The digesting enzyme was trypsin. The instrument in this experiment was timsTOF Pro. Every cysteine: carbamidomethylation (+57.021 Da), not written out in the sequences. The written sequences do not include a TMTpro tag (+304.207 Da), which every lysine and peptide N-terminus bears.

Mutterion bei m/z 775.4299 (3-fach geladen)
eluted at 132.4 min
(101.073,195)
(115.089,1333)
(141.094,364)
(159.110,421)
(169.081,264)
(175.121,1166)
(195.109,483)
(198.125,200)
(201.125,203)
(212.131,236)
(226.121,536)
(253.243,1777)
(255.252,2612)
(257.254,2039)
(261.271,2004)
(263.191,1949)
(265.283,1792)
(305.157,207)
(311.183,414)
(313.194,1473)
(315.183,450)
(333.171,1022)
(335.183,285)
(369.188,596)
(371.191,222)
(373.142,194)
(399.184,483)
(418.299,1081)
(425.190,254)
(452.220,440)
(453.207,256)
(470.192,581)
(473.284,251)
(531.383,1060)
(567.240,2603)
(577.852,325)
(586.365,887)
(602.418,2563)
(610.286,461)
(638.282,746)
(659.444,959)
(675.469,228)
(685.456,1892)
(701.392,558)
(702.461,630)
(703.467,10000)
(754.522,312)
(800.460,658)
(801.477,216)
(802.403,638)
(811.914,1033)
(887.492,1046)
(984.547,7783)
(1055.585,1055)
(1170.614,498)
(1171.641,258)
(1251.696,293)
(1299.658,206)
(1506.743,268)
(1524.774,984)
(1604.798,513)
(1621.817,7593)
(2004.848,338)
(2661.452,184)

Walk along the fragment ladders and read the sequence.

Charge 3+ and m/z 775.4299 put the neutral mass of the precursor at 2323.268 Da.

y-ion series, C-terminus onward, starting at 19.018 (water plus a proton):
y1 175.121: +156.103 = R
y(n) 473.284: +298.163 = a gap that this step does not resolve
y(n) 586.365: +113.081 = L/I
y(n) 701.392: +115.027 = D
y(n) 800.460: +99.068 = V
y(n) 887.492: +87.032 = S
y(n) 984.547: +97.055 = P
y(n) 1055.585: +71.038 = A
y(n) 1170.614: +115.029 = D
y(n) 1299.658: +129.044 = E
y(n) 1524.774: +225.116 = a gap that may be P + Q (this step gives no order)
y(n) 1621.817: +97.043 = P
What remains between the final y ion and the whole peptide (MH+)? 702.46 = a gap that this step does not resolve

b ions, from the N-terminus, starting at a proton (1.007):
b1 418.299: +417.292 = L/I with the terminal +304.21
b2 531.383: +113.084 = L/I
b3 602.418: +71.035 = A
b4 703.467: +101.049 = T

Reading, N- to C-terminus: LLATP{225.116}EDAPSVDL{298.163}R (unresolved stretches are given as masses). L stands for leucine or isoleucine, which have the same mass.

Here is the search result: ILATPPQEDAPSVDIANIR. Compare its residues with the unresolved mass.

PQ weighs 225.111, for the gap of 225.116.
ANI weighs 298.164, for the gap of 298.163.
The peptide's calculated mass is 2323.271 Da.

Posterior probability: 0.99
What each peak is: 175.121 (y1), 198.125 (internal PQ-CO), 226.121 (internal PQ), 418.299 (b1), 470.192 (internal PQED), 473.284 (y4), 531.383 (b2), 567.240 (internal PPQED), 586.365 (y5), 602.418 (b3), 638.282 (internal PPQEDA), 675.469 (a4), 685.456 (b4-H2O), 701.392 (y6), 703.467 (b4), 800.460 (y7), 802.403 (y15-H2O²⁺), 887.492 (y8), 984.547 (y9), 1055.585 (y10), 1170.614 (y11), 1251.696 (b9-H2O), 1299.658 (y12), 1506.743 (y14-H2O), 1524.774 (y14), 1604.798 (y15-NH3), 1621.817 (y15)